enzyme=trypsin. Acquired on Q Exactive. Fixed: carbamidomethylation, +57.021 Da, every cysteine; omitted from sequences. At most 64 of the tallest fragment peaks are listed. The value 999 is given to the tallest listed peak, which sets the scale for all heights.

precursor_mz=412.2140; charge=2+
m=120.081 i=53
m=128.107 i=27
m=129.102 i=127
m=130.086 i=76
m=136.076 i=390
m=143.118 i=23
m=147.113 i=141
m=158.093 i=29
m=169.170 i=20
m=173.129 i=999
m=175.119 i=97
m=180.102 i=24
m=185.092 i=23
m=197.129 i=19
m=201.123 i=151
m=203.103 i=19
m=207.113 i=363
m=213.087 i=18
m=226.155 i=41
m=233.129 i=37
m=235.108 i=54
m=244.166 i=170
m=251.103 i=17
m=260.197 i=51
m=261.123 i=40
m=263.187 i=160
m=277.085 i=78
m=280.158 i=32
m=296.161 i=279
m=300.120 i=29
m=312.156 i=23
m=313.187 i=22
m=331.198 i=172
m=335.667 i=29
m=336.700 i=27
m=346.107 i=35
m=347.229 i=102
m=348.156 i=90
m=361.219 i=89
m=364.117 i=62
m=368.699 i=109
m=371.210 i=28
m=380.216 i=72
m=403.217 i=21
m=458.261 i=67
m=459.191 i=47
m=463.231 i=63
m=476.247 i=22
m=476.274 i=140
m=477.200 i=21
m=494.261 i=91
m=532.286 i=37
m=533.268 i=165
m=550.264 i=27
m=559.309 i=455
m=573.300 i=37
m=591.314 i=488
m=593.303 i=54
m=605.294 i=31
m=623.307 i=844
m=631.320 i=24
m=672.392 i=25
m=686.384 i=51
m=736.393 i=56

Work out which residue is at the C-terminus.
Lysine [K].

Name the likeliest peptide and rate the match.
SLM[Oxidation]ESLK
Posterior probability: 99%

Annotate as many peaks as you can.
129.102 -> y1-H2O, 130.086 -> y1-NH3, 147.113 -> y1, 173.129 -> a2, 201.123 -> b2, 260.197 -> y2, 277.085 -> internal M[Oxidation]E, 280.158 -> y5-CH4SO(2+), 312.156 -> y5(2+), 336.700 -> y6-CH4SO(2+), 346.107 -> internal M[Oxidation]ES-H2O, 347.229 -> y3, 348.156 -> b3, 364.117 -> internal M[Oxidation]ES, 368.699 -> y6(2+), 380.216 -> parent-CH4SO(2+), 458.261 -> y4-H2O, 459.191 -> b4-H2O, 476.274 -> y4, 477.200 -> b4, 559.309 -> y5-CH4SO, 605.294 -> y5-H2O, 623.307 -> y5, 672.392 -> y6-CH4SO, 736.393 -> y6

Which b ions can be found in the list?
b2, b3 and b4.

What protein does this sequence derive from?
Opaque-phase-specific protein OP4 (CPAR2_500490, G8BH99, Candida parapsilosis), residues 193 to 199 (shared; other genes: 2).

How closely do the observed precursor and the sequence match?
The deviation from the calculated m/z of 412.2151 is -2.7 ppm.

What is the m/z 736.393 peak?
m/z 736.393, ion y6, the last 6 residues (LMESLK), charge 1+.